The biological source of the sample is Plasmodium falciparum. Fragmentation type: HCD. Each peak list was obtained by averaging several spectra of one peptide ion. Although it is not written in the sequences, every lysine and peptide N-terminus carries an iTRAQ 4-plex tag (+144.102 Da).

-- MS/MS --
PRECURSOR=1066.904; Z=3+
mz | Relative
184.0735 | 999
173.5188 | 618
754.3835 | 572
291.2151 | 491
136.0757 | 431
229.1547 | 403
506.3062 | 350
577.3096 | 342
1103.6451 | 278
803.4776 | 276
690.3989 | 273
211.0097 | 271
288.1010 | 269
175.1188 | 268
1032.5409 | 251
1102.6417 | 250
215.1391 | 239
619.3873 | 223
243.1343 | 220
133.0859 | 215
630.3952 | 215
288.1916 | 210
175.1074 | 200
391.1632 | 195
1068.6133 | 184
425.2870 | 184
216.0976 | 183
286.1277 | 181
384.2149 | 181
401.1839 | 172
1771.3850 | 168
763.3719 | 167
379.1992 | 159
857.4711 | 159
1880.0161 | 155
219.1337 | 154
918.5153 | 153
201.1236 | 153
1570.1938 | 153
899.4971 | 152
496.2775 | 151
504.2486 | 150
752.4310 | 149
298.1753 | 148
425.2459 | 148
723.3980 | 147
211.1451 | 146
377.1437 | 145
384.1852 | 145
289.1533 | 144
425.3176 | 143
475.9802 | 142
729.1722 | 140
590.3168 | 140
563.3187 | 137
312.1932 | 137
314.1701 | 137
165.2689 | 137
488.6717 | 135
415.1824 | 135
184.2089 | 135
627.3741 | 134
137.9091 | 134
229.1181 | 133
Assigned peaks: 291.2151: y1+, 506.3062: y4+, 619.3873: y5+, 1102.6417: y9+, 577.3096: b4+, 690.3989: b5+, 803.4776: b6+, 918.5153: b7+, 1032.5409: b8+, 216.0976: internal-GTG, 377.1437: internal-DNF, 136.0757: imm Y, 1103.6451: y9+ M+1
Rank 1: AFVDLIDNFDNVILAYEPLW(+15.99)AIGTGK
Est. probability: 90%
Other contenders: -
Molecular formula: C145[13C]6H228N32[15N]2O42; Monoisotopic mass: 3197.6892 Da; Share of listed intensity explained: 26%; Backbone bonds with an ion: 9 of 25; Species: Plasmodium falciparum; Stretches of unproven order: A1-D4, F9-E17, P18-A21, G23-G25